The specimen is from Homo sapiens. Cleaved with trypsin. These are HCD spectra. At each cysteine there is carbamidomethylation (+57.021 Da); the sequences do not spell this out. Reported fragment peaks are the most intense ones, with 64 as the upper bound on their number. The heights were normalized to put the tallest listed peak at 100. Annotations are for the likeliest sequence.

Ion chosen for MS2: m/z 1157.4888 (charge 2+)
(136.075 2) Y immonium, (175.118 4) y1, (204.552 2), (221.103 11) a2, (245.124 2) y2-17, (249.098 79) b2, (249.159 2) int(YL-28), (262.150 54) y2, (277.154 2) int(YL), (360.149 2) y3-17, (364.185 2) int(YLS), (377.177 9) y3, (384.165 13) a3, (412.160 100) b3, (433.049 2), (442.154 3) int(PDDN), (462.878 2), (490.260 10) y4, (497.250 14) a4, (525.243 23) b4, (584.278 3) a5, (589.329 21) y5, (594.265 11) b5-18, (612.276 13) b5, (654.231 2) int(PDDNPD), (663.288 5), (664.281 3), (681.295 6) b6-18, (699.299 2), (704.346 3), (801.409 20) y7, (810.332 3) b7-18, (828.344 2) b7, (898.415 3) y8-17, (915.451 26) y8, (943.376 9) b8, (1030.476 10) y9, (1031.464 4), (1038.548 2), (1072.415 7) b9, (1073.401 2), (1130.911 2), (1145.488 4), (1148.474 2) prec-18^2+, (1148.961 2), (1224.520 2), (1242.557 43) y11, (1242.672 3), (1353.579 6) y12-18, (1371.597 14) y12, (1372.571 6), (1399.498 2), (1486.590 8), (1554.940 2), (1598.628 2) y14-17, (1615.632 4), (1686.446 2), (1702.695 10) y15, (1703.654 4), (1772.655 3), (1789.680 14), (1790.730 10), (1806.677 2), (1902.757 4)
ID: [Gln->pyro-Glu]-QHYLSSEDEPDDNPDVLDSR
Est. probability: 99%
Alternative assignments: nothing close
Molecular formula: C96H140N26O41 | Monoisotopic mass: 2312.9669 Da | Precursor mass error: -1.7 ppm | Matched intensity: 84% | Bond coverage: 15 of 19 | From protein: Biorientation of chromosomes in cell division protein 1-like 1 (BOD1L1, Q8NFC6) | Location: 2775-2794